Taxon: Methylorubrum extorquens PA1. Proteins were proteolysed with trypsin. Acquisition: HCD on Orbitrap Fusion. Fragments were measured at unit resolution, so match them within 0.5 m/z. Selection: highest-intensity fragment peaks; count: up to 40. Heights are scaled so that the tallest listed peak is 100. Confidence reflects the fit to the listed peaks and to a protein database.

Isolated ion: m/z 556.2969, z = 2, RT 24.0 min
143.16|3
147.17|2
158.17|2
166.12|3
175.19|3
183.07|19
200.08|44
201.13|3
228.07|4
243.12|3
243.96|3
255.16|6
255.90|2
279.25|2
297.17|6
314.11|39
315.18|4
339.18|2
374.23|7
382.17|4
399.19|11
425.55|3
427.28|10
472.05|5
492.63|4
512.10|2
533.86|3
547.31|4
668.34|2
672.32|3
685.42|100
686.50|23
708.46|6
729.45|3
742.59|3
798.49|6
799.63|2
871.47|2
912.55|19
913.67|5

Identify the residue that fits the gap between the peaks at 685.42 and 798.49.
The spacing of 113.07 matches leucine or isoleucine (L/I), whose residue mass is 113.08.

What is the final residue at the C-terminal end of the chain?
Arginine (R).

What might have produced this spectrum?
#1 AQNIPVDQAR (confident, 99%)

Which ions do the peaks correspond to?
685.42 y6, 200.08 b2, 314.11 b3, 686.50 y6+i, 183.07 b2-NH3, 912.55 y8, 399.19 a4, 427.28 b4, 374.23 y3, 297.17 b3-NH3, 798.49 y7, 913.67 y8+i, 547.31 prec-H2O^2, 175.19 y1, 668.34 y6-NH3, 158.17 y1-NH3, 799.63 y7+i